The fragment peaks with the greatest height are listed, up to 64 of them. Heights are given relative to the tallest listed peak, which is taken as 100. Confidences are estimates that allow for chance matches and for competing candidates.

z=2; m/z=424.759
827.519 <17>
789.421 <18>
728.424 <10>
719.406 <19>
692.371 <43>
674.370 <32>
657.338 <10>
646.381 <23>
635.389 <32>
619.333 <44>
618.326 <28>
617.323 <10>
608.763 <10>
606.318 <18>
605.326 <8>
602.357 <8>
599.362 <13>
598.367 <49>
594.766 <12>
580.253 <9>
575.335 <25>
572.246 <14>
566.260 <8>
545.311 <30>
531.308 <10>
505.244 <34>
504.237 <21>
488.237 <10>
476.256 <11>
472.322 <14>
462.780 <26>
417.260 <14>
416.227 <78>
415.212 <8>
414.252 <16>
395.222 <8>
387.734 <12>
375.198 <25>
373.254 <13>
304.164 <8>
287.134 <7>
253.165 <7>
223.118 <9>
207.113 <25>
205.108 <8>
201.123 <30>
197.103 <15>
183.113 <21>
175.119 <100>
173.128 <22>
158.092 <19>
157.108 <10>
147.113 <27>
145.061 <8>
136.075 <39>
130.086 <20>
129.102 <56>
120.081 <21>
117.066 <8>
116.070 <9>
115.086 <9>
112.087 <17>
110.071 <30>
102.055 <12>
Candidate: GRYVVVR, very strong
Modifications: none; Molecular formula: C38H65N13O9; Theoretical neutral mass: 847.5028 Da; Explained intensity: 23%; Backbone bonds with an ion: 5 of 6; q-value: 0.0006; Source protein: Thioesterase superfamily protein (Amuc_0310, B2UMU6); Protein's organism: Akkermansia muciniphila
Annotation: {"y(1)": 175.119, "y(3)": 373.254, "y(4)": 472.322, "y(5)": 635.389, "b(4)": 476.256, "b(5)": 575.335, "y(1)-H2O": 157.108, "y(1)-NH3": 158.092, "y(6)-NH3(2+)": 387.734, "b(2)-NH3": 197.103, "R-NH3 immonium": 112.087, "Y immonium": 136.075}

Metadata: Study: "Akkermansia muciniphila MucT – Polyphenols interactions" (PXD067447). This one is from Akkermansia muciniphila ATCC BAA-835. Experimental condition: strain: MucT (ATCC BAA-835); material: cells; medium: basal medium; treatment: vehicle control; time: 12 h. The proteins underwent trypsin digestion. Spectra from Orbitrap Exploris 480, fragmentation method HCD.